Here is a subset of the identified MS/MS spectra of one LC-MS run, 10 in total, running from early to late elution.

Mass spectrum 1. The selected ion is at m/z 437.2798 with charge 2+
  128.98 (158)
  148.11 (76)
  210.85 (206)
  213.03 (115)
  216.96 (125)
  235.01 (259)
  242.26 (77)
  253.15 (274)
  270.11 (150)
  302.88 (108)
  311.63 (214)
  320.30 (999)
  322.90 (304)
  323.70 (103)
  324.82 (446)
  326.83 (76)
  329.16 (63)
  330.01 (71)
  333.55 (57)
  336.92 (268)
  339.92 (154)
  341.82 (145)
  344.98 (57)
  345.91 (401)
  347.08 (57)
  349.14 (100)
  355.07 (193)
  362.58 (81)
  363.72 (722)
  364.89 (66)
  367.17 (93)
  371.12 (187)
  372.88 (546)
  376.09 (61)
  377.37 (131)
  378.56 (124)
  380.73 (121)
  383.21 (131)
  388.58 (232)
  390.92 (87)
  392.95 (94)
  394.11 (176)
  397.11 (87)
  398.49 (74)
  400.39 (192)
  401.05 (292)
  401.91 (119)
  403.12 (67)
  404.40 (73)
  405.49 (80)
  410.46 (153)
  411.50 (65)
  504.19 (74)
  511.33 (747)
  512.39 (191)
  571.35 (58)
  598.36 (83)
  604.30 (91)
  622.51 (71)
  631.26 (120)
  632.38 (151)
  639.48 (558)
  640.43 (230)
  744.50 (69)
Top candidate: LRIKKSE
How sure: 0.99
Calculated mass: 872.5444 Da
Error: +0.8 ppm
Explained intensity: 41%
Cleavages seen: 6 of 6
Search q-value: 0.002
Peak annotations:
  148.11 y1
  235.01 y2
  242.26 a2
  253.15 b2-NH3
  270.11 b2
  302.88 y5++
  320.30 b5++
  363.72 b6++
  380.73 y6++
  383.21 b3
  511.33 b4
  512.39 b4 iso1
  604.30 y5
  622.51 b5-NH3
  639.48 b5
  640.43 b5 iso1

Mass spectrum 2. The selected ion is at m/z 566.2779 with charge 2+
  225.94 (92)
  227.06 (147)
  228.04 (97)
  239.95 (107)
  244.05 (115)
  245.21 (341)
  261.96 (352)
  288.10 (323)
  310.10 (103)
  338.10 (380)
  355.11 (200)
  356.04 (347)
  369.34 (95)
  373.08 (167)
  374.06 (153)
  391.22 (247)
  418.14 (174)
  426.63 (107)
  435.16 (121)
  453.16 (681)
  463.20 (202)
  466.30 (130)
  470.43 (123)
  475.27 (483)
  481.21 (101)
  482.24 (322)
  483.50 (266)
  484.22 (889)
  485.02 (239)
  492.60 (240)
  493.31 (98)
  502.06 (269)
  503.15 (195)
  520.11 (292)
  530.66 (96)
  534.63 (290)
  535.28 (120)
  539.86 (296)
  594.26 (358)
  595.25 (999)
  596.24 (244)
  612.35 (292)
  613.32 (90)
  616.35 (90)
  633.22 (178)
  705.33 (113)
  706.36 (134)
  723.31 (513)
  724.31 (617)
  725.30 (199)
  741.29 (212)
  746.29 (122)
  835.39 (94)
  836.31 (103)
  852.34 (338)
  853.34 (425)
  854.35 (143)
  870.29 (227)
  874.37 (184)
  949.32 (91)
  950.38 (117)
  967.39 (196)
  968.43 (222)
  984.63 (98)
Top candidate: QEKLLEENE
How sure: 0.99
Calculated mass: 1130.5455 Da
Error: -3.8 ppm
Explained intensity: 27%
Cleavages seen: 7 of 8
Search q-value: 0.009
Peak annotations:
  239.95 b2-H2O
  244.05 y2-H2O
  261.96 y2
  373.08 y3-H2O
  391.22 y3
  481.21 b4-H2O
  520.11 y4
  594.26 b5-H2O
  612.35 b5
  613.32 b5 iso1
  633.22 y5
  723.31 b6-H2O
  741.29 b6
  746.29 y6
  852.34 b7-H2O
  870.29 b7
  874.37 y7
  967.39 b8-NH3
  984.63 b8

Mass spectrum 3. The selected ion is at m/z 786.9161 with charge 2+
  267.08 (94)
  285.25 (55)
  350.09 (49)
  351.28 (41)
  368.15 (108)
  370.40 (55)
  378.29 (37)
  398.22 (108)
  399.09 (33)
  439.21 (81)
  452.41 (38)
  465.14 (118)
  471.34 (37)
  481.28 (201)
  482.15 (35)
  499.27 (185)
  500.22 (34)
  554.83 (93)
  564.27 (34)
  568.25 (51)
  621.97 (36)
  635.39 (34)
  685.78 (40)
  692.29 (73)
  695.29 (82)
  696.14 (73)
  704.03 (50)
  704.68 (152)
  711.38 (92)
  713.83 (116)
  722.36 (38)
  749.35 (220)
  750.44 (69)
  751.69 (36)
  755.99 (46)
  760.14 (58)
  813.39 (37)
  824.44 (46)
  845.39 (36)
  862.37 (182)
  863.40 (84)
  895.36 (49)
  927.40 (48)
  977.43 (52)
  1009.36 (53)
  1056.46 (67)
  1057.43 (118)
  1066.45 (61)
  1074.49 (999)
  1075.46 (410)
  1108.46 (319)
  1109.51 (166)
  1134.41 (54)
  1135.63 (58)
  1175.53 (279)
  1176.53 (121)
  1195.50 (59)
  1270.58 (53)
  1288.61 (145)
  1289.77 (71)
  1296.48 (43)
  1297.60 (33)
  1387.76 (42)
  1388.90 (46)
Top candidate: GKVLTPDLGGKSGTNE
How sure: 0.99
Calculated mass: 1571.8155 Da
Error: +1.4 ppm
Explained intensity: 67%
Cleavages seen: 11 of 15
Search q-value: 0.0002
Peak annotations:
  267.08 b3-H2O
  285.25 b3
  370.40 a4
  398.22 b4
  399.09 b4 iso1
  471.34 a5
  481.28 b5-H2O
  482.15 b5-H2O iso1
  499.27 b5
  500.22 b5 iso1
  635.39 y6
  692.29 y7
  711.38 b7
  713.83 b15++
  749.35 y8
  750.44 y8 iso1
  824.44 b8
  845.39 y9-NH3
  862.37 y9
  863.40 y9 iso1
  977.43 y10
  1056.46 y11-H2O
  1057.43 y11-NH3
  1066.45 b11
  1074.49 y11
  1075.46 y11 iso1
  1135.63 b12-H2O
  1175.53 y12
  1176.53 y12 iso1
  1270.58 y13-H2O
  1288.61 y13
  1289.77 y13 iso1
  1387.76 y14
  1388.90 y14 iso1

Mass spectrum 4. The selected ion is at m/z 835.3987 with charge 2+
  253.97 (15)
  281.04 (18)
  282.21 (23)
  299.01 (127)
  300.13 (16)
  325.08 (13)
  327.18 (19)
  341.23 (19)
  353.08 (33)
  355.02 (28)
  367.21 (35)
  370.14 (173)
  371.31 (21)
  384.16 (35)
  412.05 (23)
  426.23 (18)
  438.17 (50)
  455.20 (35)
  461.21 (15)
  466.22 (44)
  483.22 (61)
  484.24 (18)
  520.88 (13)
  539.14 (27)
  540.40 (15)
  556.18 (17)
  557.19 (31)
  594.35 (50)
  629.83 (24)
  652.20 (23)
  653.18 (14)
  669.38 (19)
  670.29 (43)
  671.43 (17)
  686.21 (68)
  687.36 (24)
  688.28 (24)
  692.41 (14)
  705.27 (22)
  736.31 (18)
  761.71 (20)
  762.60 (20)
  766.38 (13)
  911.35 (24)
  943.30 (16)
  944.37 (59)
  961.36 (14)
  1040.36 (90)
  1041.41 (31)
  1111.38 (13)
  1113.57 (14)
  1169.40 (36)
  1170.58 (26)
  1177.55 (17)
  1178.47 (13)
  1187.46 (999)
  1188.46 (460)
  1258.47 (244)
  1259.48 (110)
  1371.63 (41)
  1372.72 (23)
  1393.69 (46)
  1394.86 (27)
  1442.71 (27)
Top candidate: INALAPEQPKDSEEE
How sure: 0.99
Calculated mass: 1668.7843 Da
Error: -0.8 ppm
Explained intensity: 71%
Cleavages seen: 6 of 14
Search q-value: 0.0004
Peak annotations:
  282.21 b3-NH3
  299.01 b3
  384.16 a4
  455.20 a5
  466.22 b5-NH3
  483.22 b5
  484.24 b5 iso1
  594.35 y10++
  629.83 y11++
  686.21 y12++
  944.37 y8-NH3
  1169.40 y10-H2O
  1170.58 y10-H2O iso1
  1177.55 b11
  1178.47 b11 iso1
  1187.46 y10
  1188.46 y10 iso1
  1258.47 y11
  1259.48 y11 iso1
  1371.63 y12
  1372.72 y12 iso1
  1393.69 b13
  1394.86 b13 iso1
  1442.71 y13

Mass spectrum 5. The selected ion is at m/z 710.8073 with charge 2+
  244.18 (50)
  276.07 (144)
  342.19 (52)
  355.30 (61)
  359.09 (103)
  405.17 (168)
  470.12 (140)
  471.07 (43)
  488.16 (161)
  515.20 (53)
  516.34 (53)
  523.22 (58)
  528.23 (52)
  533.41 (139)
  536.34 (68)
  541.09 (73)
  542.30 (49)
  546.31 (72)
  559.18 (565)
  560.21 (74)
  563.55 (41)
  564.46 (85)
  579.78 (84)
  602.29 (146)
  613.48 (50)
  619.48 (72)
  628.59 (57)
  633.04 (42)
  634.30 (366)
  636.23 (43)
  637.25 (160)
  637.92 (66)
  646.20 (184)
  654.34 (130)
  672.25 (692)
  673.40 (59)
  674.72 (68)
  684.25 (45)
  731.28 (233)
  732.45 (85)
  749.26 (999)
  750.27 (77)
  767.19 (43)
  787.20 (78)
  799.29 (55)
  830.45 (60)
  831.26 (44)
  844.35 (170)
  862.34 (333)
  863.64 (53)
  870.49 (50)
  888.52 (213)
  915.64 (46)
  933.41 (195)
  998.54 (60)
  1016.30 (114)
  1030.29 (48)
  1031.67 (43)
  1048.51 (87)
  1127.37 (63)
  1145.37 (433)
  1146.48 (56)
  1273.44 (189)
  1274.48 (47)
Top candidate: (ac)-SDQDALDTQEKE
How sure: 0.99
Calculated mass: 1419.6001 Da
Error: -0.1 ppm
Explained intensity: 77%
Cleavages seen: 10 of 11
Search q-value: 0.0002
Peak annotations:
  276.07 y2
  405.17 y3
  470.12 b4-H2O
  488.16 b4
  515.20 y4-H2O
  533.41 y4
  541.09 b5-H2O
  559.18 b5
  560.21 b5 iso1
  579.78 y10-H2O++
  634.30 y5
  637.25 b11++ or y11-H2O++
  646.20 y11++
  654.34 b6-H2O
  672.25 b6
  673.40 b6 iso1
  731.28 y6-H2O
  732.45 y6-H2O iso1
  749.26 y6
  750.27 y6 iso1
  787.20 b7
  844.35 y7-H2O
  862.34 y7
  888.52 b8
  933.41 y8
  1016.30 b9
  1048.51 y9
  1127.37 b10-H2O
  1145.37 b10
  1146.48 b10 iso1
  1273.44 b11

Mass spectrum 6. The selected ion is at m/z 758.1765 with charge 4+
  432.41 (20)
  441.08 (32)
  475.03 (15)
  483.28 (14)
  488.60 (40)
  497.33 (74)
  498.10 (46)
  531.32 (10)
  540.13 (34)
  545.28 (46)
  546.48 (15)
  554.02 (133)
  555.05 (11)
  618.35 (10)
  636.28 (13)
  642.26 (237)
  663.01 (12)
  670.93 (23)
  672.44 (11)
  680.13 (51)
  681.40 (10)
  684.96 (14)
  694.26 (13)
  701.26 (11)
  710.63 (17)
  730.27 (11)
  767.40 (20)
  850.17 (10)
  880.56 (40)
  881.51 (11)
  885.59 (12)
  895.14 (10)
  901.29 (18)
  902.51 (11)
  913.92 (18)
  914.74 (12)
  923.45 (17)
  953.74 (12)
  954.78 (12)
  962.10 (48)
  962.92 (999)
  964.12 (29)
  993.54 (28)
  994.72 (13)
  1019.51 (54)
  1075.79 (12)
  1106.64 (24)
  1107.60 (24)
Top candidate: LARQQGLLLLPGGNNNTRVLPSLNVKDE
How sure: 0.90
Calculated mass: 3028.6782 Da
Error: -0.4 ppm
Explained intensity: 69%
Cleavages seen: 4 of 27
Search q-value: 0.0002
Peak annotations:
  497.33 b9++
  554.02 b10++
  642.26 y18+++
  767.40 b7
  880.56 b8
  881.51 b8 iso1
  962.92 y18++
  993.54 b9
  994.72 b9 iso1
  1019.51 y19++
  1106.64 b10

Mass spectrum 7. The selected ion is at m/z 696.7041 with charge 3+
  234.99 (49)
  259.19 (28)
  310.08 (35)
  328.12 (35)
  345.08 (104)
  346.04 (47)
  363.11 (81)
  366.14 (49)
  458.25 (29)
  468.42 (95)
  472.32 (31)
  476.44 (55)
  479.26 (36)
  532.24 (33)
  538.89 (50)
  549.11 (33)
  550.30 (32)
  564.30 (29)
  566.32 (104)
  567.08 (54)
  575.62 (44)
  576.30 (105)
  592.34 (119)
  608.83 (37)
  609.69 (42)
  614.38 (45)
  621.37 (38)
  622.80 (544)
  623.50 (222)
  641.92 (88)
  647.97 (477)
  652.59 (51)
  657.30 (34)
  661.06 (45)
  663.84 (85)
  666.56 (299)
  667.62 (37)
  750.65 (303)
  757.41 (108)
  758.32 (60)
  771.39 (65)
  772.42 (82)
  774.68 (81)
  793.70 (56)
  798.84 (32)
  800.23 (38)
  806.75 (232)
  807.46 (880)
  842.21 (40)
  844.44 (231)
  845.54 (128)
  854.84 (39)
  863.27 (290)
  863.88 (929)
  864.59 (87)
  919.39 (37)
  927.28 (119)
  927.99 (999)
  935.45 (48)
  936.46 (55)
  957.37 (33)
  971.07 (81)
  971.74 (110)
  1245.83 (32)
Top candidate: DSRIKGYDPVISPALIQSE
How sure: 0.99
Calculated mass: 2087.0899 Da
Error: +0.3 ppm
Explained intensity: 59%
Cleavages seen: 10 of 18
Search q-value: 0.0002
Peak annotations:
  234.99 y2
  345.08 y3-H2O or b9+++
  363.11 y3
  458.25 y4-H2O
  468.42 b8++
  472.32 b4
  566.32 b10++
  576.30 b16+++
  622.80 b11++
  647.97 b18+++
  666.56 b12++
  750.65 b14++
  757.41 y7
  758.32 y7 iso1
  806.75 b15++
  844.44 y8
  845.54 y8 iso1
  863.88 b16++
  927.99 b17++
  935.45 b8
  971.07 b18++

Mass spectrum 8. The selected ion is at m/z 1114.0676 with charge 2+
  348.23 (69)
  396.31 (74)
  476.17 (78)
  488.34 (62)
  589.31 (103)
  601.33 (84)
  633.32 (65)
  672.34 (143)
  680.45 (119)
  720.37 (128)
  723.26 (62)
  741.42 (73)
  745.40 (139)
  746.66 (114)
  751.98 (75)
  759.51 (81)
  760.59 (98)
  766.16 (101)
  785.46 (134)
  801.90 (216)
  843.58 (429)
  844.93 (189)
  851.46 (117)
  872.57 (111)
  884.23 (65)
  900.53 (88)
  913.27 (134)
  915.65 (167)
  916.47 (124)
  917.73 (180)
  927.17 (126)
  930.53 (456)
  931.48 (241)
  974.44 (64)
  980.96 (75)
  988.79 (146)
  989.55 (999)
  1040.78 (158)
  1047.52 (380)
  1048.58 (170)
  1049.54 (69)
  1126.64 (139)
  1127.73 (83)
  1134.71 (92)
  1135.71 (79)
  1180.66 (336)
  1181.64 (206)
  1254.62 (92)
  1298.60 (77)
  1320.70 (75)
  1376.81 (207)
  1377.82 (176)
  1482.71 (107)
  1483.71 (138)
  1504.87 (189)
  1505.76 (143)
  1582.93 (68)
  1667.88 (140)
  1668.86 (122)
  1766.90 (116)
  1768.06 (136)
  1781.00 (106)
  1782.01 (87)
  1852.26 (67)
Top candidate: SYPIGKVGQYSPVGAYLAIDE
How sure: 0.99
Calculated mass: 2226.1208 Da
Error: -0.1 ppm
Explained intensity: 45%
Cleavages seen: 11 of 20
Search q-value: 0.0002
Peak annotations:
  348.23 b3
  723.26 y6
  745.40 b7
  785.46 b8-NH3
  851.46 y8
  884.23 y17++
  930.53 b9
  931.48 b9 iso1
  1040.78 b20++
  1047.52 y10
  1048.58 y10 iso1
  1134.71 y11
  1135.71 y11 iso1
  1180.66 b11
  1181.64 b11 iso1
  1376.81 b13
  1377.82 b13 iso1
  1482.71 y14
  1504.87 b15
  1505.76 b15 iso1
  1667.88 b16
  1668.86 b16 iso1
  1766.90 y17
  1768.06 y17 iso1
  1781.00 b17
  1782.01 b17 iso1

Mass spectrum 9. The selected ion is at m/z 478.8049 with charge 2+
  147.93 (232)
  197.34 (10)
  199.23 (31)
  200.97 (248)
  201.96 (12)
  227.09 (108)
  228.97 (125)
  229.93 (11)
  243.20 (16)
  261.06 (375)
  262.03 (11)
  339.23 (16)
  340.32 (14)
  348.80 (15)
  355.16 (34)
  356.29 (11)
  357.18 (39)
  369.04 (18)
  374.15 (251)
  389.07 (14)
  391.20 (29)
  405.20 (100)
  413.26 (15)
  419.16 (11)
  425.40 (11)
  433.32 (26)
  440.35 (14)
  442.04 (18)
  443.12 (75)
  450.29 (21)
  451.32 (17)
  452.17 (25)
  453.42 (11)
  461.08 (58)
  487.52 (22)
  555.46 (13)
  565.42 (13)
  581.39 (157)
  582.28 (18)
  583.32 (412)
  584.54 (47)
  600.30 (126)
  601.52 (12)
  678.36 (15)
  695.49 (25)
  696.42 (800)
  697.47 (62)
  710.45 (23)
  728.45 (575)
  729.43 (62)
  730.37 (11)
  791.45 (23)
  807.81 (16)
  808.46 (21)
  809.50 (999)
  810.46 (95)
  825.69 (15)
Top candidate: DIKILLLE
How sure: 0.98
Calculated mass: 955.5954 Da
Error: -0.1 ppm
Explained intensity: 82%
Cleavages seen: 5 of 7
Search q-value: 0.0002
Peak annotations:
  147.93 y1
  200.97 a2
  228.97 b2
  261.06 y2
  357.18 b3
  374.15 y3
  405.20 b7++
  452.17 b4-H2O
  583.32 b5
  600.30 y5
  696.42 b6
  697.47 b6 iso1
  710.45 y6-H2O
  728.45 y6
  729.43 y6 iso1
  791.45 b7-H2O
  809.50 b7
  810.46 b7 iso1

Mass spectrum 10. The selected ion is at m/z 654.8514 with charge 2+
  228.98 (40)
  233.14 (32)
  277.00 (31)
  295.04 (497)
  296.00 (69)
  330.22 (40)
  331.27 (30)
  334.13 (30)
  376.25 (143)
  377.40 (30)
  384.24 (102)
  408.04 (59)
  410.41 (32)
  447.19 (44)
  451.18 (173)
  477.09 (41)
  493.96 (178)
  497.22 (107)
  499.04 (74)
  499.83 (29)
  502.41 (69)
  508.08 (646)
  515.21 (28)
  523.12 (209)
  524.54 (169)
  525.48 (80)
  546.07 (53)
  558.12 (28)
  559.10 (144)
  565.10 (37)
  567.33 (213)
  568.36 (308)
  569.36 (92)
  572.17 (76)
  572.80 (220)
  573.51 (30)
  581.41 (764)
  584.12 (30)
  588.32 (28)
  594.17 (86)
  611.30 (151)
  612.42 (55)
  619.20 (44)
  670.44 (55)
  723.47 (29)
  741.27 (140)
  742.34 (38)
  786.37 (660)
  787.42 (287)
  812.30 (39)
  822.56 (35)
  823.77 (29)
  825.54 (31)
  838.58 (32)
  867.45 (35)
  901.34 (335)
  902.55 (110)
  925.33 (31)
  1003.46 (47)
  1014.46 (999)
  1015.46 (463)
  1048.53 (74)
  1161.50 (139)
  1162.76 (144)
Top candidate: NLRIAAFDLFE
How sure: 0.99
Calculated mass: 1307.6874 Da
Error: +0.7 ppm
Explained intensity: 62%
Cleavages seen: 7 of 10
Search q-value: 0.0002
Peak annotations:
  277.00 y2-H2O
  295.04 y2
  384.24 b3
  408.04 y3
  451.18 b8++
  497.22 b4
  523.12 y4
  568.36 b5
  569.36 b5 iso1
  581.41 b10++
  611.30 a6
  741.27 y6
  742.34 y6 iso1
  786.37 b7
  787.42 b7 iso1
  812.30 y7
  901.34 b8
  925.33 y8
  1014.46 b9
  1015.46 b9 iso1
  1161.50 b10

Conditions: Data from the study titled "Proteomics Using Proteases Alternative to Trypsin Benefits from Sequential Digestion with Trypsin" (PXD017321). Taxonomy: Schizosaccharomyces pombe OY26. Conditions of this sample: strain: oy26; material: whole cell lysate; extract: in-gel digest with GluC. The digestion used Glu-C. Fragmentation was carried out by CID, with LTQ Orbitrap Elite as the instrument. Fragment masses are of low resolution, good to about 0.5 m/z.